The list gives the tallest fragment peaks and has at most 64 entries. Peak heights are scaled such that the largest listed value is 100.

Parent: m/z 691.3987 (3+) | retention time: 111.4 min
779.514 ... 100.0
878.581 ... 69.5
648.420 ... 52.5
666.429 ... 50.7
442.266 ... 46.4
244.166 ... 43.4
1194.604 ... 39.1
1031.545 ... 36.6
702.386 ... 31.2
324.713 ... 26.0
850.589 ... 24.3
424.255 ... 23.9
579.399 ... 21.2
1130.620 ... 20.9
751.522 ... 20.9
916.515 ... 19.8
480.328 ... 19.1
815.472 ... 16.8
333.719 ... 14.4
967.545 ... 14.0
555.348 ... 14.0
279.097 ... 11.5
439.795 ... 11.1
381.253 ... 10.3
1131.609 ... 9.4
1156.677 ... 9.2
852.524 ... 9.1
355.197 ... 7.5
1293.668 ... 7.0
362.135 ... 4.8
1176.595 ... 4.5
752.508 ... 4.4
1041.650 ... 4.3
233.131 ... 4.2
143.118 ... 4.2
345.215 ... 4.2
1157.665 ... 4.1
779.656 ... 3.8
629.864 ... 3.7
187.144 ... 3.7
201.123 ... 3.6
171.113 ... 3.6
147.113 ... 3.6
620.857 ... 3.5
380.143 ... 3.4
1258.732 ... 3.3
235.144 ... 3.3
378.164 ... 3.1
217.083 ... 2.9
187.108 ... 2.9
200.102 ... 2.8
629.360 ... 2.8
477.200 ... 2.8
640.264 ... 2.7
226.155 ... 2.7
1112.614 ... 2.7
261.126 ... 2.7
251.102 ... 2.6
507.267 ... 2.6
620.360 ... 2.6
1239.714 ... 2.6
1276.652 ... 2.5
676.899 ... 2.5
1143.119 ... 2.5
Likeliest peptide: RLPIVSLVYDTLM(ox)IPTPK
Chance of being right: 99%
PTMs: oxidation on M13 | Precursor mass error: -0.4 ppm | Backbone bonds with an ion: 14 of 17 | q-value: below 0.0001 | Protein: Cytochrome b (petB, P05418) | Location: 22-39 | Taxon: Paracoccus denitrificans | Precursor neutral mass: 2071.174 Da | Order taken from the database: R1-I4
Assigned peaks: {"147.113": "y1", "187.108": "int VS", "201.123": "int SL", "217.083": "int DT", "226.155": "y2-H2O", "233.131": "int LM(ox)-CO", "244.166": "y2", "251.102": "int YD-CO", "261.126": "int LM(ox)", "279.097": "int YD", "324.713": "b6-H2O++", "333.719": "b6++", "345.215": "y3", "362.135": "int YDT-H2O", "378.164": "int VYD", "380.143": "int YDT", "381.253": "b7-H2O++", "424.255": "y4-H2O", "439.795": "b8++", "442.266": "y4", "477.200": "int DTLM(ox)", "480.328": "b4", "507.267": "y9-H2O++", "555.348": "y5", "579.399": "b5", "620.360": "b11-H2O++", "620.857": "b11-NH3++", "629.360": "b11++", "629.864": "b11++ iso1", "648.420": "b6-H2O", "666.429": "b6", "676.899": "b12-H2O++", "702.386": "y6", "751.522": "a7", "779.514": "b7", "815.472": "y7", "850.589": "a8", "852.524": "y8-CH4SO", "878.581": "b8", "916.515": "y8", "967.545": "y9-CH4SO", "1031.545": "y9", "1041.650": "b9", "1156.677": "b10", "1176.595": "y10-H2O", "1194.604": "y10", "1239.714": "b11-H2O", "1276.652": "y11-NH3", "1293.668": "y11"}

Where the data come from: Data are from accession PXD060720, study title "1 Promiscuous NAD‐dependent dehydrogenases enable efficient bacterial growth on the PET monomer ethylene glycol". The biological source of the sample is Paracoccus denitrificans SD1. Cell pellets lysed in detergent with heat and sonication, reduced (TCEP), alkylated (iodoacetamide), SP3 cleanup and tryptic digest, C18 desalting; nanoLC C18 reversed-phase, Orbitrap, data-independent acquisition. Experimental condition: material: cells. Cleaved with trypsin. Fragmentation by HCD; spectra measured on Orbitrap Exploris 480.